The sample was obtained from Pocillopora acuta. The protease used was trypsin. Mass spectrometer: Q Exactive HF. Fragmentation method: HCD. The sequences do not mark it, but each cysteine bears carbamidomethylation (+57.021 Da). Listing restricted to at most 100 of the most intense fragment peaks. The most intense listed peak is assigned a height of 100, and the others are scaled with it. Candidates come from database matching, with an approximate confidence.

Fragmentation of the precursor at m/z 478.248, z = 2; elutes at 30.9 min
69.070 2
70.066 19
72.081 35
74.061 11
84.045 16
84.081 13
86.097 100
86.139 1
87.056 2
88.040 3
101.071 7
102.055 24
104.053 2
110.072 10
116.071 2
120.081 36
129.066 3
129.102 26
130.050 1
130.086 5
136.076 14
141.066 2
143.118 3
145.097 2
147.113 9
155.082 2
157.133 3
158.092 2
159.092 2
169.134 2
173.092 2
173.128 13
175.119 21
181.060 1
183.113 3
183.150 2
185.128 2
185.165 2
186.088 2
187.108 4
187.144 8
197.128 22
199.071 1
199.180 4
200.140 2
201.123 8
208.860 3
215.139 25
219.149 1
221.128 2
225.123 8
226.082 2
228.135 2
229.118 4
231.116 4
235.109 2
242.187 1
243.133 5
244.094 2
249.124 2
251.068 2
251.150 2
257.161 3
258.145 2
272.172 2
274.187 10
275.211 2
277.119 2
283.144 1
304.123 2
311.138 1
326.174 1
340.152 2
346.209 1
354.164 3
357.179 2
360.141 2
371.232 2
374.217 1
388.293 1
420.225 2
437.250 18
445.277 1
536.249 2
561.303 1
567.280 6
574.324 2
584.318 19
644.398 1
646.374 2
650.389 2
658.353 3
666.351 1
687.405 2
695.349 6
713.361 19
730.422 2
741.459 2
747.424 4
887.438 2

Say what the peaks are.
y1 +R	175.119
y2 +V	274.187
y3 +Y	437.250
y4 +F	584.318
y5 +E	713.361
b2 +EL	243.133
y1-NH3	158.092
y2-NH3	257.161
y3-NH3	420.225
y5-H2O	695.349
b2-H2O	225.123
b3-H2O	354.164
a1	102.055
a2	215.139
EF-CO internal	249.124
EF internal	277.119
FY-CO internal	283.144
FY internal	311.138
imm V	72.081
imm E-H2O	84.045
imm L/I	86.097
imm F	120.081
imm Y	136.076

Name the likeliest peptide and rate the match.
ELEFYVR
Match probability: 0.99

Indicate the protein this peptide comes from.
40S ribosomal protein S8 (pdam_00013603, A0A3M6U2E3, Pocillopora damicornis), residues 180 to 186 (not unique: other genes encoding it, 1).

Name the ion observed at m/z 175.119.
It is y1 at m/z 175.119: the last residue (R), charge 1+.

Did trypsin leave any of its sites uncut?
No missed cleavages.